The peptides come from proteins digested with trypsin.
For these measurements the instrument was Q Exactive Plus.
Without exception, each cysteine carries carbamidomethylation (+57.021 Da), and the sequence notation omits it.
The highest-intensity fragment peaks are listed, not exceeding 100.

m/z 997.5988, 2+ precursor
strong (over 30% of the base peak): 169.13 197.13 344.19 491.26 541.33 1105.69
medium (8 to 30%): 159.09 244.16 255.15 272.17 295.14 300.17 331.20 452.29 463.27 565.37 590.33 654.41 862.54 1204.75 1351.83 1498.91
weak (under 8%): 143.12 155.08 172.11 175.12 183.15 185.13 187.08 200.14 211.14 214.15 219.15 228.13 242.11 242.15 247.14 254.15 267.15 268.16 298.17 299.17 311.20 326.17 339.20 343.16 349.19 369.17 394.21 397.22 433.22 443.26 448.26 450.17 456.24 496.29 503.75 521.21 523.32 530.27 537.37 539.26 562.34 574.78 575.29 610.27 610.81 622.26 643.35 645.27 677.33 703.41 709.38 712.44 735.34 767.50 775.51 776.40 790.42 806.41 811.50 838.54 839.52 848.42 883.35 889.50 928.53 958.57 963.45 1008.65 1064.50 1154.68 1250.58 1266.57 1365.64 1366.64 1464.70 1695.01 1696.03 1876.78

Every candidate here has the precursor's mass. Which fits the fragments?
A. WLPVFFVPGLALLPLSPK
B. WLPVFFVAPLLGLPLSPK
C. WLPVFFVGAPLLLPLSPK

Candidate A. In terms of matched b and y ions, the counts are 18 for A, 15 for B and 16 for C.

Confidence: 99%
Interpreted peaks:
159.09: W immonium
242.15: int. GLA
244.16: y2
254.15: int. VPG
268.16: int. PGL
272.17: a2
298.17: int. PLS
300.17: b2
331.20: y3
339.20: int. PGLA
344.19: int. PVF
394.21: int. VFF
397.22: b3
452.29: int. PGLAL
491.26: int. PVFF
496.29: b4
523.32: y5-18
541.33: y5
565.37: int. PGLALL
590.33: int. PVFFV
643.35: b5
654.41: y6
767.50: y7
790.42: b6
838.54: y8
889.50: b7
1008.65: y10
1105.69: y11
1204.75: y12
1351.83: y13
1498.91: y14
1695.01: y16